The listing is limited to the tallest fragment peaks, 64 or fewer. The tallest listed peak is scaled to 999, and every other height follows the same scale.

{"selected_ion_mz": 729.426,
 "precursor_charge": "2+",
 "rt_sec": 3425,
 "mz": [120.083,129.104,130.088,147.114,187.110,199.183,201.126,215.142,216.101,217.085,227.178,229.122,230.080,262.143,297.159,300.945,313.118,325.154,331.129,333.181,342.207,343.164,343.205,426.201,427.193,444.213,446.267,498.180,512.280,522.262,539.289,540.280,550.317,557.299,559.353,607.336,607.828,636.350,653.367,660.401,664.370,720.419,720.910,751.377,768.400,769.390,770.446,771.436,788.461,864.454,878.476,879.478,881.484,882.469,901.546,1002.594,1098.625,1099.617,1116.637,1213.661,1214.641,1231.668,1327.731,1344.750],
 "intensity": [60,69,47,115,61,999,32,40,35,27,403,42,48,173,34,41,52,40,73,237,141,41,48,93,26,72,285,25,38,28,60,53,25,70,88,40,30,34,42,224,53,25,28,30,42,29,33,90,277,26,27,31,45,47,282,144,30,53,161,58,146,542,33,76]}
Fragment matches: 129.104 is y1-H2O, 130.088 is y1-NH3, 147.114 is y1, 199.183 is a2, 201.126 is internal LD-CO, 215.142 is internal TL, 216.101 is internal NT, 227.178 is b2, 229.122 is internal LD, 230.080 is internal DN, 262.143 is y2, 313.118 is internal DNT-H2O, 331.129 is internal DNT, 333.181 is y3, 342.207 is b3, 343.164 is internal LDN, 444.213 is internal LDNT, 446.267 is y4, 539.289 is b5-H2O, 557.299 is b5, 559.353 is y5, 607.336 is y11-H2O²⁺, 607.828 is y11-NH3²⁺, 660.401 is y6, 664.370 is y12-NH3²⁺, 720.419 is precursor-H2O²⁺, 720.910 is precursor-NH3²⁺, 770.446 is y7-H2O, 771.436 is y7-NH3, 788.461 is y7, 881.484 is b8-H2O, 882.469 is b8-NH3, 901.546 is y8, 1002.594 is y9, 1098.625 is y10-H2O, 1099.617 is y10-NH3, 1116.637 is y10, 1213.661 is y11-H2O, 1214.641 is y11-NH3, 1231.668 is y11, 1327.731 is y12-NH3, 1344.750 is y12
Likeliest peptide: ILDNTLQTILADK
Posterior probability: 99%
Modified residues: none | Molecular formula: C64H112N16O22 | Theoretical neutral mass: 1456.8137 Da | Cleavages seen: 12 of 12 | Measured neutral mass: 1456.837 Da | Residues whose order the peaks leave open: none

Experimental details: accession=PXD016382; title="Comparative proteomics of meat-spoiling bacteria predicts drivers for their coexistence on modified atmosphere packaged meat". Recorded for this sample: material: bacterial cells; medium: meat simulation medium; time: exponential growth phase. For digestion, trypsin was used. Instrument: Q Exactive HF-X, HCD.